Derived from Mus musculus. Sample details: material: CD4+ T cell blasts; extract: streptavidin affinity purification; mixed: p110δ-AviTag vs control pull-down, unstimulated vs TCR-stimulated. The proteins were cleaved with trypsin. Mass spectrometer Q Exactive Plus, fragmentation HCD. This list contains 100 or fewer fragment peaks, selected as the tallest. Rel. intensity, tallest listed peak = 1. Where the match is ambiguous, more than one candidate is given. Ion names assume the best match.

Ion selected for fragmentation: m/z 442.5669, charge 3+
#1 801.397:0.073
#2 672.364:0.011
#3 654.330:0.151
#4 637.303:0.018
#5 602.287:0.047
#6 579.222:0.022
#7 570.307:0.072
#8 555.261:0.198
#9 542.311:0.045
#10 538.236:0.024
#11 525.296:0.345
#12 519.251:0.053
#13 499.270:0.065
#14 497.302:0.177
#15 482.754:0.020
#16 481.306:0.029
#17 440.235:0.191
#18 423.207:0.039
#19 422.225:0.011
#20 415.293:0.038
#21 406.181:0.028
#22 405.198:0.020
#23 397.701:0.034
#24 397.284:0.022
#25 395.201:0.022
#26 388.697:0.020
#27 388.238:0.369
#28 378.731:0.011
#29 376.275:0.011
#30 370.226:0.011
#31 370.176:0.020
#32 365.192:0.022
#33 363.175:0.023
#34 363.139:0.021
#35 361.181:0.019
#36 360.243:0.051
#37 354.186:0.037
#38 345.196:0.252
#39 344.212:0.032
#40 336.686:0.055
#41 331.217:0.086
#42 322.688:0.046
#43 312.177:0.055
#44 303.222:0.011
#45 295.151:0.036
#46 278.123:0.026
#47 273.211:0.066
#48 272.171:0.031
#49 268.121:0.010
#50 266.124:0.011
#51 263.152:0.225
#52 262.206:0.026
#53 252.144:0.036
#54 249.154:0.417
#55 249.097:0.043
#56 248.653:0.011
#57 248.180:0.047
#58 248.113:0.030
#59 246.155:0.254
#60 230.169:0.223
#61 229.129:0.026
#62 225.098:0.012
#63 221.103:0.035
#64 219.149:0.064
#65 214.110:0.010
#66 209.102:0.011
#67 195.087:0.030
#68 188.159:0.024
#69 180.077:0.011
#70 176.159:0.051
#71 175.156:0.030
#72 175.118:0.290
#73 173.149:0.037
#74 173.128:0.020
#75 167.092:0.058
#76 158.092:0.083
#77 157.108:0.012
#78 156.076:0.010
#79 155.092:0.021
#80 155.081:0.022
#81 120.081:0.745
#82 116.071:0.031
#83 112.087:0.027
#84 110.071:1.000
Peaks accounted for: {"immonium H": 110.07, "immonium R-NH3": 112.09, "immonium F": 120.08, "y1-H2O": 157.11, "y1-NH3": 158.09, "GH-CO internal": 167.09, "y1": 175.12, "GH internal": 195.09, "cleaved tag": 230.17, "b3++": 263.15, "QH internal": 266.12, "y2-NH3": 295.15, "a1": 303.22, "y2": 312.18, "b1": 331.22, "b4++": 336.69, "a2": 360.24, "b2-H2O": 370.23, "b2": 388.24, "y3-H2O": 422.23, "y3-NH3": 423.21, "y3": 440.24, "a3": 497.30, "b3": 525.30, "y4-NH3": 538.24, "y4": 555.26, "y5-NH3": 637.30, "y5": 654.33, "b4": 672.36, "y6": 801.40}
Candidate: [TMT6plex]-TGHFVDQHR (99%)
Theoretical neutral mass: 1324.6839 Da; Backbone bonds with an ion: 8 of 8; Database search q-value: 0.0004; Source protein: Apoptosis-associated speck-like protein containing a CARD (Pycard, Q9EPB4); Order taken from the database: none